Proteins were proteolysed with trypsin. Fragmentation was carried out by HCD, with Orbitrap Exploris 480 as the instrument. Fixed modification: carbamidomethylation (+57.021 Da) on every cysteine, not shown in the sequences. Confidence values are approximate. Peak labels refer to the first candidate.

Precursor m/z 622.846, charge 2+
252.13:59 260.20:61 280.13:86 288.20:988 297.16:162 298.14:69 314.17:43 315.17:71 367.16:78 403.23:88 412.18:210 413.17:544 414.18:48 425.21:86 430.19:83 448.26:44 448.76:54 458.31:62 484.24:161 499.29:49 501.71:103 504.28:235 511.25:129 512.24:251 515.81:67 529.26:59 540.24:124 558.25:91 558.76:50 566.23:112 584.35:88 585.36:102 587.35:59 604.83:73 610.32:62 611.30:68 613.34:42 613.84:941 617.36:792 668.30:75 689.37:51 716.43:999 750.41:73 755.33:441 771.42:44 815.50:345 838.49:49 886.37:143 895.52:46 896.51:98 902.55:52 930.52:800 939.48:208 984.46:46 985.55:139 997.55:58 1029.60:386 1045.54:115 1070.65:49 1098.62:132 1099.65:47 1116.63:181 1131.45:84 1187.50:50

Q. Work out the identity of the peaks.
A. 288.20 (y2), 403.23 (y3), 504.28 (y4), 617.36 (y5), 716.43 (y6), 815.50 (y7), 930.52 (y8), 1029.60 (y9), 1116.63 (y10), 315.17 (b3), 430.19 (b4), 529.26 (b5), 1098.62 (y10-H2O), 297.16 (b3-H2O), 298.14 (b3-NH3), 412.18 (b4-H2O), 413.17 (b4-NH3), 511.25 (b5-H2O), 512.24 (b5-NH3), 610.32 (b6-H2O), 611.30 (b6-NH3), 939.48 (b9-H2O), 613.84 (prec-H2O++)

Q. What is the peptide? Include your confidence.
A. QSVDVVLTDIR
Confidence: 0.99
Not ruled out: none found
Probable co-eluting peptide: GCTTYVDWMSQDSYR, charge 3, m/z 623.59; its peaks: 425.21 (y3), 540.24 (y4), 668.30 (y5), 755.33 (y6), 886.37 (y7)